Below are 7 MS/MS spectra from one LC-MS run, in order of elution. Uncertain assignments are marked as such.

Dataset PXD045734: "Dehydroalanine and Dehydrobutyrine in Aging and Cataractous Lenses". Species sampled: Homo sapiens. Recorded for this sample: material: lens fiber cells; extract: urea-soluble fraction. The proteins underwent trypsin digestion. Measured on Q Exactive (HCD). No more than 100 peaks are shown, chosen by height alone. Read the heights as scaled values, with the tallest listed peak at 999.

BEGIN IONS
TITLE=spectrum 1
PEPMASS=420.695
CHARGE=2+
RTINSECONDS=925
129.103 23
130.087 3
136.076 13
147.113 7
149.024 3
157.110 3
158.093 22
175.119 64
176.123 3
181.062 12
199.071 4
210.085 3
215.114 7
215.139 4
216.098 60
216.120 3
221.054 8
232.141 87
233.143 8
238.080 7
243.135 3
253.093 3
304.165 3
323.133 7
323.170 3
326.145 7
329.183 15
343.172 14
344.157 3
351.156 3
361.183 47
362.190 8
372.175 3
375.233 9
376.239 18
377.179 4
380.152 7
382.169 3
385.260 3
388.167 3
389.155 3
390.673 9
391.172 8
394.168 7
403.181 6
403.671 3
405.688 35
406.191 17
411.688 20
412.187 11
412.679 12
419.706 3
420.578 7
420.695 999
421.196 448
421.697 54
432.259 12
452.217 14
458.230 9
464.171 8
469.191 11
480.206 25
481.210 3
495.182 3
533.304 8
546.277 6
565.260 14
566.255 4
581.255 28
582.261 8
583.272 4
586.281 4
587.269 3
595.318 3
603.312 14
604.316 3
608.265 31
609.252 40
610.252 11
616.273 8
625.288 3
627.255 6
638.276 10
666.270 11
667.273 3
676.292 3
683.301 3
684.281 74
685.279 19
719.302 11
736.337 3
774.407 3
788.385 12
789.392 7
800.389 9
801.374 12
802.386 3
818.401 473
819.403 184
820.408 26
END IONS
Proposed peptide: SQLEEGR with a sodium ion in place of a proton (+21.982 Da); the site is not settled
How sure: 90%
Measured neutral mass: 839.375 Da
Fragment annotation:
| m/z | ion |
|---|---|
| 175.119 | y1 |
| 232.141 | y2 |
| 361.183 | y3 |
| 625.288 | y5 |
| 377.179 | y6++ |
| 216.098 | b2 |
| 329.183 | b3 |
| 480.206 | b4 |
| 609.252 | b5 |
| 666.270 | b6 |
| 157.110 | y1-H2O |
| 158.093 | y1-NH3 |
| 215.114 | y2-NH3 |
| 343.172 | y3-H2O |
| 344.157 | y3-NH3 |
| 495.182 | y4-NH3 |
| 608.265 | y5-NH3 |
| 199.071 | b2-NH3 |
| 581.255 | a5 |
| 638.276 | a6 |
| 411.688 | precursor-H2O++ |
| 420.695 | precursor++ |
| 176.123 | y1 M+1 |
| 216.120 | y2-NH3 M+1 |
| 233.143 | y2 M+1 |
| 362.190 | y3 M+1 |
| 412.187 | precursor-H2O++ M+1 |
| 421.196 | precursor++ M+1 |
| 421.697 | precursor++ M+2 |
| 481.210 | b4 M+1 |
| 582.261 | a5 M+1 |
| 610.252 | b5 M+1 |
| 667.273 | b6 M+1 |

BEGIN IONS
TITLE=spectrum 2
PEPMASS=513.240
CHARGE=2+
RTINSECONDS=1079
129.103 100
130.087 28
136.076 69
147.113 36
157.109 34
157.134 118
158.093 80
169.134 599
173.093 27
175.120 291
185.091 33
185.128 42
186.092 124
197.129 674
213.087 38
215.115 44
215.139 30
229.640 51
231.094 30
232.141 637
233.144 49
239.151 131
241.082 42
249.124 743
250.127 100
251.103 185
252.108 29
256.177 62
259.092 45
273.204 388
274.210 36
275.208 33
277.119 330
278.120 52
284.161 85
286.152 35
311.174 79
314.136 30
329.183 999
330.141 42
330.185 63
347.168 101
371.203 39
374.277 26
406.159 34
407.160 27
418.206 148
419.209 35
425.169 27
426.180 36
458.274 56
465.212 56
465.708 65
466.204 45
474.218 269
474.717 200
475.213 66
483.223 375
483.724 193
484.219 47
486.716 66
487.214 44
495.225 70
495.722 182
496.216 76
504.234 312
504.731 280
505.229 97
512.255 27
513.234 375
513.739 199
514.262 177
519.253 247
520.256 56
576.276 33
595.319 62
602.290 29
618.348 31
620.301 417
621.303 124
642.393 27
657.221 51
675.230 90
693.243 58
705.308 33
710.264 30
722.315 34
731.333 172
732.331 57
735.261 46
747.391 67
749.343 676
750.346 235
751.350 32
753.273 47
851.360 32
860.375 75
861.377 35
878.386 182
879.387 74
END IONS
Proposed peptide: VRDLEAER with a calcium ion in place of two protons (+37.947 Da) (unlocalised)
How sure: 40%
Measured neutral mass: 1024.465 Da
Fragment annotation:
| m/z | ion |
|---|---|
| 175.120 | y1 |
| 504.234 | y4 |
| 256.177 | b2 |
| 722.315 | b6 |
| 851.360 | b7 |
| 426.180 | b7++ |
| 157.109 | y1-H2O |
| 158.093 | y1-NH3 |
| 286.152 | y2-H2O |
| 753.273 | y6-NH3 |
| 239.151 | b2-NH3 |

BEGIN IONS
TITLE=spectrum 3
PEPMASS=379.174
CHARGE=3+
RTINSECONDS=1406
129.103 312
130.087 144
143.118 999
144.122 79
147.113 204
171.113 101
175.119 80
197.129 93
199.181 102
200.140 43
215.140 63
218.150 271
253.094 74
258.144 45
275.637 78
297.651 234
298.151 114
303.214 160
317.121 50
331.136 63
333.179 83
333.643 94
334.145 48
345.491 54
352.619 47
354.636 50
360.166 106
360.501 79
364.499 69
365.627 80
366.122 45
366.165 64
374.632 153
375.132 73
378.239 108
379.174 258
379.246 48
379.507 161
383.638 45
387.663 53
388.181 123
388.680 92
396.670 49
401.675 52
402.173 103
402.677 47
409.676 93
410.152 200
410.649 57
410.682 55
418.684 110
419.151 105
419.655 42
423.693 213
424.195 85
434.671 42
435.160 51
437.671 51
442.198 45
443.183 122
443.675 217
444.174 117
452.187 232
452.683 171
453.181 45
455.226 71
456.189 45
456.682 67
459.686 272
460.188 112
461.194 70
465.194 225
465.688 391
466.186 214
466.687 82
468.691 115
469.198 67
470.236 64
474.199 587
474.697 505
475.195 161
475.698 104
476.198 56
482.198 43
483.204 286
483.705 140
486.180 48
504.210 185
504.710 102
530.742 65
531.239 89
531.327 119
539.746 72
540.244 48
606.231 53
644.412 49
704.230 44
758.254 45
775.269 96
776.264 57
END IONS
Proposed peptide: GLENTLHDAK with a calcium ion in place of two protons (+37.947 Da) (unlocalised)
How sure: 90%
Measured neutral mass: 1134.500 Da
Fragment annotation:
| m/z | ion |
|---|---|
| 147.113 | y1 |
| 218.150 | y2 |
| 333.179 | y3 |
| 470.236 | y4 |
| 483.204 | y8++ |
| 539.746 | y9++ |
| 360.166 | y9+++ |
| 171.113 | b2 |
| 402.173 | b7++ |
| 459.686 | b8++ |
| 129.103 | y1-H2O |
| 130.087 | y1-NH3 |
| 200.140 | y2-H2O |
| 474.199 | y8-H2O++ |
| 530.742 | y9-H2O++ |
| 531.239 | y9-NH3++ |
| 143.118 | a2 |
| 379.174 | precursor+++ |
| 144.122 | a2 M+1 |
| 360.501 | y9+++ M+1 |
| 379.507 | precursor+++ M+1 |
| 402.677 | b7++ M+1 |
| 460.188 | b8++ M+1 |
| 474.697 | y8-H2O++ M+1 |
| 475.195 | y8-H2O++ M+2 |
| 475.698 | y8-H2O++ M+3 |
| 483.705 | y8++ M+1 |
| 540.244 | y9++ M+1 |

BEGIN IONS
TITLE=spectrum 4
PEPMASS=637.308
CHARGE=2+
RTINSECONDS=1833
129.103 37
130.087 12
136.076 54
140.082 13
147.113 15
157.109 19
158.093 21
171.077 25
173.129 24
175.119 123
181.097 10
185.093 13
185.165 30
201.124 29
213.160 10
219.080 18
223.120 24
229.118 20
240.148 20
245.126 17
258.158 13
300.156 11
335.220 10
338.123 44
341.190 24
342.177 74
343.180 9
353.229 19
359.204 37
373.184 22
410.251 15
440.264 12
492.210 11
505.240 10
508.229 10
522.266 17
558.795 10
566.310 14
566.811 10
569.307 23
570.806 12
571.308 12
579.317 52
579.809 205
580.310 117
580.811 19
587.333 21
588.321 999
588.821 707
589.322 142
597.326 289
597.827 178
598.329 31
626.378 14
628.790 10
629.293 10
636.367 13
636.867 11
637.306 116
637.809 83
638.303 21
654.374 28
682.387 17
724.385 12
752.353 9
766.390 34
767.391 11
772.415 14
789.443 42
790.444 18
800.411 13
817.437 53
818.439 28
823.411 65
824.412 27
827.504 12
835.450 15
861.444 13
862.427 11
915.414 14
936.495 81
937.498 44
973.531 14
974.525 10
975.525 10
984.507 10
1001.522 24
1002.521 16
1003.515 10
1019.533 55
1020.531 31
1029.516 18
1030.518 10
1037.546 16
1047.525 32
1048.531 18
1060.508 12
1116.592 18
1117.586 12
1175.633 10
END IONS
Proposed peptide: RT(ph)LGPFYPSR
How sure: 99%
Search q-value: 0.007 | Measured neutral mass: 1272.601 Da
Fragment annotation:
| m/z | ion |
|---|---|
| 175.119 | y1 |
| 359.204 | y3 |
| 522.266 | y4 |
| 766.390 | y6 |
| 823.411 | y7 |
| 936.495 | y8 |
| 338.123 | b2 |
| 508.229 | b4 |
| 752.353 | b6 |
| 915.414 | b7 |
| 157.109 | y1-H2O |
| 158.093 | y1-NH3 |
| 245.126 | y2-NH3 |
| 341.190 | y3-H2O |
| 342.177 | y3-NH3 |
| 505.240 | y4-NH3 |
| 1019.533 | y9-H3PO4 |
| 240.148 | b2-H3PO4 |
| 353.229 | b3-H3PO4 |
| 410.251 | b4-H3PO4 |
| 654.374 | b6-H3PO4 |
| 817.437 | b7-H3PO4 |
| 1001.522 | b9-H3PO4 |
| 588.321 | precursor-H3PO4++ |
| 628.790 | precursor-NH3++ |
| 637.306 | precursor++ |
| 185.093 | int(PS) |
| 136.076 | imm(Y) |
| 343.180 | y3-NH3 M+1 |
| 588.821 | precursor-H3PO4++ M+1 |
| 589.322 | precursor-H3PO4++ M+2 |
| 629.293 | precursor-NH3++ M+1 |
| 637.809 | precursor++ M+1 |
| 767.391 | y6 M+1 |
| 818.439 | b7-H3PO4 M+1 |
| 824.412 | y7 M+1 |
| 937.498 | y8 M+1 |
| 1002.521 | b9-H3PO4 M+1 |
| 1020.531 | y9-H3PO4 M+1 |

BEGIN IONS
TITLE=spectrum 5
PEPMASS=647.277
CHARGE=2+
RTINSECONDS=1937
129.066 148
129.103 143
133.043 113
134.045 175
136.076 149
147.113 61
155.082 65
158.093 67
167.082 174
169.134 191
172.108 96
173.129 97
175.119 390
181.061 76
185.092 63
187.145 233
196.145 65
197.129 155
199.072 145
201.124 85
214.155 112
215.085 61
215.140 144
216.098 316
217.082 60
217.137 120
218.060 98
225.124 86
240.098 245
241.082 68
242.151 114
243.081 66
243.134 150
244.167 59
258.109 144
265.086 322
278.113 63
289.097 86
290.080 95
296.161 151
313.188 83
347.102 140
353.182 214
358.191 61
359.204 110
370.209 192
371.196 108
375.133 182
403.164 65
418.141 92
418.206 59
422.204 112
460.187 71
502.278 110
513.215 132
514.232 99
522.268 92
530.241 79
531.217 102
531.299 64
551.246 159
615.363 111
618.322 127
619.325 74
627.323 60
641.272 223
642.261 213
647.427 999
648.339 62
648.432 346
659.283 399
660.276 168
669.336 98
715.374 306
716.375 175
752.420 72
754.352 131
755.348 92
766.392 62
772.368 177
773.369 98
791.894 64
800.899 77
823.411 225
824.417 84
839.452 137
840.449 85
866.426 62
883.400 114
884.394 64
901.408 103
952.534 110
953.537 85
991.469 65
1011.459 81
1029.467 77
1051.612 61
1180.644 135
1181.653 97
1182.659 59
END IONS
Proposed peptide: QLAGC(cam)ELEQMD
How sure: 99%
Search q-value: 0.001 | Measured neutral mass: 1292.539 Da | Termini: one end was not made by the enzyme
Fragment annotation:
| m/z | ion |
|---|---|
| 134.045 | y1 |
| 265.086 | y2 |
| 242.151 | b2 |
| 313.188 | b3 |
| 370.209 | b4 |
| 530.241 | b5 |
| 659.283 | b6 |
| 772.368 | b7 |
| 901.408 | b8 |
| 1029.467 | b9 |
| 375.133 | y3-H2O |
| 225.124 | b2-NH3 |
| 296.161 | b3-NH3 |
| 353.182 | b4-NH3 |
| 513.215 | b5-NH3 |
| 641.272 | b6-H2O |
| 642.261 | b6-NH3 |
| 754.352 | b7-H2O |
| 883.400 | b8-H2O |
| 1011.459 | b9-H2O |
| 214.155 | a2 |
| 289.097 | int(AGC(cam)) |
| 347.102 | int(GC(cam)E) |
| 371.196 | int(LEQ) |
| 403.164 | int(C(cam)EL) |
| 418.141 | int(AGC(cam)E) |
| 460.187 | int(GC(cam)EL) |
| 133.043 | imm(C(cam)) |
| 773.369 | b7 M+1 |

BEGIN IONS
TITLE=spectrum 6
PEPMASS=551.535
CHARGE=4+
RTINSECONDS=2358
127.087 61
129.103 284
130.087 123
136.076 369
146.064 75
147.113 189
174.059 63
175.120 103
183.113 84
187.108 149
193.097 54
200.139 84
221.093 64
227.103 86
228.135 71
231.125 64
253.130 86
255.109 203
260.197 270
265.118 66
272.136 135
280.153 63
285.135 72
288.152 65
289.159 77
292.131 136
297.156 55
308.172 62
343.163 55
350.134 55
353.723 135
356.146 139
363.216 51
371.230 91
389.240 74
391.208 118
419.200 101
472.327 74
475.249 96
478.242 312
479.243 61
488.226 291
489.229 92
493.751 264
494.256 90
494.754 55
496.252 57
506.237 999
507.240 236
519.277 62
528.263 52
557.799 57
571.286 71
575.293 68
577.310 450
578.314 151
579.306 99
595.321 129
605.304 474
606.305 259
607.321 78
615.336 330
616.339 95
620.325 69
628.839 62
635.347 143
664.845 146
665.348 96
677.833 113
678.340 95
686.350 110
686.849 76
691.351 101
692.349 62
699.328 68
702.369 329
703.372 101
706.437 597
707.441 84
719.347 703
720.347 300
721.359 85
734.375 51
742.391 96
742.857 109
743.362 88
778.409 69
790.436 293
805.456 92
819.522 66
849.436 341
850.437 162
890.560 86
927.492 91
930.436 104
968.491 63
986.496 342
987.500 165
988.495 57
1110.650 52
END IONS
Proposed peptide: DRFSVNLDVK(carb)HFSPEELK
How sure: 85%
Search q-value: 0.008 | Measured neutral mass: 2202.111 Da
Fragment annotation:
| m/z | ion |
|---|---|
| 147.113 | y1 |
| 260.197 | y2 |
| 389.240 | y3 |
| 615.336 | y5 |
| 308.172 | y5++ |
| 702.369 | y6 |
| 849.436 | y7 |
| 986.496 | y8 |
| 493.751 | y8++ |
| 579.306 | y9++ |
| 628.839 | y10++ |
| 686.350 | y11++ |
| 272.136 | b2 |
| 419.200 | b3 |
| 506.237 | b4 |
| 605.304 | b5 |
| 719.347 | b6 |
| 129.103 | y1-H2O |
| 130.087 | y1-NH3 |
| 371.230 | y3-H2O |
| 968.491 | y8-H2O |
| 620.325 | y10-NH3++ |
| 677.833 | y11-NH3++ |
| 734.375 | y12-NH3++ |
| 255.109 | b2-NH3 |
| 488.226 | b4-H2O |
| 930.436 | b8-NH3 |
| 391.208 | a3 |
| 478.242 | a4 |
| 577.310 | a5 |
| 691.351 | a6 |
| 187.108 | int(SV) |
| 200.139 | int(NL-CO) |
| 227.103 | int(PE) |
| 228.135 | int(NL) |
| 285.135 | int(HF) |
| 343.163 | int(NLD) |
| 356.146 | int(PEE) |
| 479.243 | a4 M+1 |
| 489.229 | b4-H2O M+1 |
| 494.256 | y8++ M+1 |
| 494.754 | y8++ M+2 |
| 507.240 | b4 M+1 |
| 578.314 | a5 M+1 |
| 606.305 | b5 M+1 |
| 616.339 | y5 M+1 |
| 678.340 | y11-NH3++ M+1 |
| 686.849 | y11++ M+1 |
| 692.349 | a6 M+1 |
| 703.372 | y6 M+1 |
| 720.347 | b6 M+1 |
| 850.437 | y7 M+1 |
| 987.500 | y8 M+1 |
| 988.495 | y8 M+2 |

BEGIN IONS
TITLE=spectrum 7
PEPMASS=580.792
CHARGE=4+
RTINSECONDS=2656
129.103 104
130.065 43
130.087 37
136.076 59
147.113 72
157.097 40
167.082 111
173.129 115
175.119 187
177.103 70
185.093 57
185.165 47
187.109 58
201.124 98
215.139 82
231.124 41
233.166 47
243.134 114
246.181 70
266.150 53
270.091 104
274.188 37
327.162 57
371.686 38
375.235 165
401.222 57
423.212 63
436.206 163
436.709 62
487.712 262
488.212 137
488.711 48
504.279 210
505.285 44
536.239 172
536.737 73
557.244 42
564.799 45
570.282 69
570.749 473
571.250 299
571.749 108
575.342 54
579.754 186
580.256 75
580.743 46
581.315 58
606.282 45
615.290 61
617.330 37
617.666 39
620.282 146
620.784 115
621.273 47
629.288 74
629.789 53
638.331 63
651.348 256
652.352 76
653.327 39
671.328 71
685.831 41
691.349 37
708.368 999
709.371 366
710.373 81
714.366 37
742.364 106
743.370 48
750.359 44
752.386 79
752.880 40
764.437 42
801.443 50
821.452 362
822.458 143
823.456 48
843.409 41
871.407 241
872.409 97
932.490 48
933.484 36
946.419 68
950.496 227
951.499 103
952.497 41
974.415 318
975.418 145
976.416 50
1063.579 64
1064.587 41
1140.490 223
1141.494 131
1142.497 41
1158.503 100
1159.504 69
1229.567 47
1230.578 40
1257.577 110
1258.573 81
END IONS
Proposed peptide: RHEFTAECPSVLELGFETVR
How sure: 99%
Measured neutral mass: 2319.139 Da
Fragment annotation:
| m/z | ion |
|---|---|
| 175.119 | y1 |
| 274.188 | y2 |
| 375.235 | y3 |
| 504.279 | y4 |
| 651.348 | y5 |
| 708.368 | y6 |
| 821.452 | y7 |
| 950.496 | y8 |
| 1063.579 | y9 |
| 423.212 | b3 |
| 570.282 | b4 |
| 671.328 | b5 |
| 742.364 | b6 |
| 371.686 | b6++ |
| 871.407 | b7 |
| 436.206 | b7++ |
| 974.415 | b8 |
| 487.712 | b8++ |
| 536.239 | b9++ |
| 1158.503 | b10 |
| 1257.577 | b11 |
| 629.288 | b11++ |
| 685.831 | b12++ |
| 750.359 | b13++ |
| 691.349 | y6-NH3 |
| 932.490 | y8-H2O |
| 327.162 | b5-H2O++ |
| 1140.490 | b10-H2O |
| 570.749 | b10-H2O++ |
| 620.282 | b11-H2O++ |
| 714.366 | a6 |
| 843.409 | a7 |
| 946.419 | a8 |
| 157.097 | int(PS-CO) |
| 167.082 | int(PS-H2O) |
| 173.129 | int(TV-CO) |
| 185.093 | int(PS) |
| 187.109 | int(SV) |
| 201.124 | int(TV) |
| 215.139 | int(LE-CO) |
| 243.134 | int(LE) |
| 436.709 | b7++ M+1 |
| 488.212 | b8++ M+1 |
| 488.711 | b8++ M+2 |
| 505.285 | y4 M+1 |
| 536.737 | b9++ M+1 |
| 571.250 | b10-H2O++ M+1 |
| 571.749 | b10-H2O++ M+2 |
| 620.784 | b11-H2O++ M+1 |
| 629.789 | b11++ M+1 |
| 652.352 | y5 M+1 |
| 709.371 | y6 M+1 |
| 710.373 | y6 M+2 |
| 743.370 | b6 M+1 |
| 822.458 | y7 M+1 |
| 823.456 | y7 M+2 |
| 872.409 | b7 M+1 |
| 951.499 | y8 M+1 |
| 952.497 | y8 M+2 |
| 975.418 | b8 M+1 |
| 976.416 | b8 M+2 |
| 1064.587 | y9 M+1 |
| 1141.494 | b10-H2O M+1 |
| 1142.497 | b10-H2O M+2 |
| 1159.504 | b10 M+1 |
| 1258.573 | b11 M+1 |